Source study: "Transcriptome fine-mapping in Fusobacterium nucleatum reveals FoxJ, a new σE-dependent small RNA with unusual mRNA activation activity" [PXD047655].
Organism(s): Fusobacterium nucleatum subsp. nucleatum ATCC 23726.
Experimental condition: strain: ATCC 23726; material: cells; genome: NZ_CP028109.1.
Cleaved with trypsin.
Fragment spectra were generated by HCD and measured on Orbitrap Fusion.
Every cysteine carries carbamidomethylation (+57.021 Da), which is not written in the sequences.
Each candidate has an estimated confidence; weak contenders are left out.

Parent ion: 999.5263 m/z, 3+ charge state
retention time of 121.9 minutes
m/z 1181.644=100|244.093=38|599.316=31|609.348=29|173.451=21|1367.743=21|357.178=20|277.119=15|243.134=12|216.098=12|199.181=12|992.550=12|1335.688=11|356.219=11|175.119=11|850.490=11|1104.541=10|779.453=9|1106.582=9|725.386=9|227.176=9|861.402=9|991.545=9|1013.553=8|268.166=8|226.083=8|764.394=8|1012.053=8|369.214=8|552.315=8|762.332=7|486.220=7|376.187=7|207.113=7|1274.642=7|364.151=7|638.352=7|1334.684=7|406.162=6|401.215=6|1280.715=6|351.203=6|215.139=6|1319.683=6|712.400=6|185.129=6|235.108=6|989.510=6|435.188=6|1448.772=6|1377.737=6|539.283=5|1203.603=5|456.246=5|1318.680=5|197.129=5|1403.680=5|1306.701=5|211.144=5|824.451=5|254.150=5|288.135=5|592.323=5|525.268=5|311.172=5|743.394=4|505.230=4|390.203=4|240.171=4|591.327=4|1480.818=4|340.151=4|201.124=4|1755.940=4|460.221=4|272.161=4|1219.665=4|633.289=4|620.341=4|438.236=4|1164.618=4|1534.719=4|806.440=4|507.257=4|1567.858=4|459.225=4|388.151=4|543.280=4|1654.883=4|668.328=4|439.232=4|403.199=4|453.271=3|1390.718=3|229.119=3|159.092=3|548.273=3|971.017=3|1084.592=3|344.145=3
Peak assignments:
175.119  y(1)
609.348  y(5)
779.453  y(7)
850.490  y(8)
1013.553  y(9)
1084.592  y(10)
1181.644  y(11)
591.327  y(11)^2+
1280.715  y(12)
1367.743  y(13)
1480.818  y(14)
1567.858  y(15)
1654.883  y(16)
1755.940  y(17)
1012.053  y(20)^2+
244.093  b(2)
357.178  b(3)
486.220  b(4)
633.289  b(5)
762.332  b(6)
861.402  b(7)
592.323  y(5)-17
1164.618  y(11)-17
226.083  b(2)-18
340.151  b(3)-17
216.098  a(2)
197.129  int(VP)
201.124  int(SI)
207.113  int(AY-28)
211.144  int(IP)
215.139  int(IT)
229.119  int(EV)
235.108  int(AY)
243.134  int(EI)
254.150  int(GIT-18)
268.166  int(IPG)
272.161  int(GIT)
277.119  int(EF)
369.214  int(PGIT)
376.187  int(FEV)
388.151  int(EFE-18)
390.203  int(IEF)
403.199  int(PAYA)
406.162  int(EFE)
456.246  int(PGITS)
460.221  int(PAYAG)
505.230  int(EFEV)
543.280  int(PGITSS)
Suggested sequence: NEIEFEVIPGITSSISVPAYAGIPVTHR
Confidence in the match: very strong
Mods: none; Monoisotopic mass: 2995.5655 Da; Precursor mass error: -2.8 ppm; Explained intensity: 58%; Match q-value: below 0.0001; Protein's organism: Fusobacterium nucleatum; Residues the ladder does not order: N1-E2, P9-I11, G22-I23, P24-H27